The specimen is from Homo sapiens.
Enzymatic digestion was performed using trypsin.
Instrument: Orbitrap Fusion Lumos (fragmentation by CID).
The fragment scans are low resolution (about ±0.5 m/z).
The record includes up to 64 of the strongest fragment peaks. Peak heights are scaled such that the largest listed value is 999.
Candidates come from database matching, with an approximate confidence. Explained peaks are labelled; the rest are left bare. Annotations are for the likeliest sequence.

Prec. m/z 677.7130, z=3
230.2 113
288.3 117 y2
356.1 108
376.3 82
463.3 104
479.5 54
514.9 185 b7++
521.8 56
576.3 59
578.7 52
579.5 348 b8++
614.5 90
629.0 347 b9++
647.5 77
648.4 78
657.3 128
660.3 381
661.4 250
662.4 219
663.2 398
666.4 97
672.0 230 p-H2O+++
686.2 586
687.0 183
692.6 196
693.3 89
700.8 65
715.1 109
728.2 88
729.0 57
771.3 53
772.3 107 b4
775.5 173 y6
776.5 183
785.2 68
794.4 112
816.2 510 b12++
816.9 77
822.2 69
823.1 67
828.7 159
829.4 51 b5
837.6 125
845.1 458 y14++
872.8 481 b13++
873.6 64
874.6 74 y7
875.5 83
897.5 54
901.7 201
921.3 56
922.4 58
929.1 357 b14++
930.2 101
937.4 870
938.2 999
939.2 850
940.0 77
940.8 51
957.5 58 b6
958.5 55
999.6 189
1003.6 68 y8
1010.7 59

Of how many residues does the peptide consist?
15 residues in total.

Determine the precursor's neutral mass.
A neutral mass of 2030.117 Da follows from (m/z − 1.00728) × 3.

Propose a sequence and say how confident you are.
[+229.1629]-LDQWGQAEVLNFLLR (firm)

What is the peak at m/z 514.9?
m/z 514.9 is assigned as b7++, that is, the first 7 residues (LDQWGQA), charge 2+.

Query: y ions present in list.
y2, y6, y7, y8 and y14.

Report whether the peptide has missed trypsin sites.
No missed sites.

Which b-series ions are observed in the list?
b4, b5, b6, b7, b8, b9, b12, b13 and b14.